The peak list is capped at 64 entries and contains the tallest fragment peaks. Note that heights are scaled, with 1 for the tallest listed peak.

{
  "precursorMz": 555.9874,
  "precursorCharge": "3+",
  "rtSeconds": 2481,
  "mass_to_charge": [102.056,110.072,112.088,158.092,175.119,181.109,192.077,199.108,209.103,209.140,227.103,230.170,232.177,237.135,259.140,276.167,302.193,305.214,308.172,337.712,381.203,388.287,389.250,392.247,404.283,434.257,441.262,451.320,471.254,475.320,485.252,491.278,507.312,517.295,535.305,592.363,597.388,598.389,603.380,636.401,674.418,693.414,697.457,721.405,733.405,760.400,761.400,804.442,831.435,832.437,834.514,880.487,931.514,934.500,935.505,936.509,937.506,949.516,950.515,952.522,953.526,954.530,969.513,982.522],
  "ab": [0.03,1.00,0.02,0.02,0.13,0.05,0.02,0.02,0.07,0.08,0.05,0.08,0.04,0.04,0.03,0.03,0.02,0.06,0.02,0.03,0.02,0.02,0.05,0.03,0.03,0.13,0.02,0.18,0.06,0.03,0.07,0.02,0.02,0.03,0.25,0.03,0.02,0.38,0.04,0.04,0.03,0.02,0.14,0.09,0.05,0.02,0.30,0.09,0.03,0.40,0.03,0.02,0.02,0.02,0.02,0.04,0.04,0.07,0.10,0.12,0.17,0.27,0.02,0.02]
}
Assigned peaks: y1 (451.320), y2 (598.389), y3 (697.457), y4 (834.514), b1 (434.257), b2 (535.305), b4 (761.400), b5 (832.437), b6(2+) (485.252), b2-H2O (517.295), a2 (507.312), a4 (733.405), a5 (804.442), int(AH-CO) (181.109), int(TP) (199.108), int(AH) (209.103), int(HV-CO) (209.140), int(PE) (227.103), int(HV) (237.135), int(AHV) (308.172), E immonium (102.056), H immonium (110.072), cleaved tag (305.214)
Ranking:
- [TMTpro]-ETPEAHVFK[TMTpro] - firm
Chemical formula: C64[13C]14H122N14[15N]4O21
Matched intensity: 64%
Bond coverage: 7 of 8
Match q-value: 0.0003

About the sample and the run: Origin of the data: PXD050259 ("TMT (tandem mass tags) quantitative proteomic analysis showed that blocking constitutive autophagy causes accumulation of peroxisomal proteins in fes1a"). This sample is of Arabidopsis thaliana origin. Conditions of this sample: material: seedlings; medium: MS solid medium. Digestion was done with trypsin. The measurements used Q Exactive HF as the mass spectrometer and HCD for fragmentation.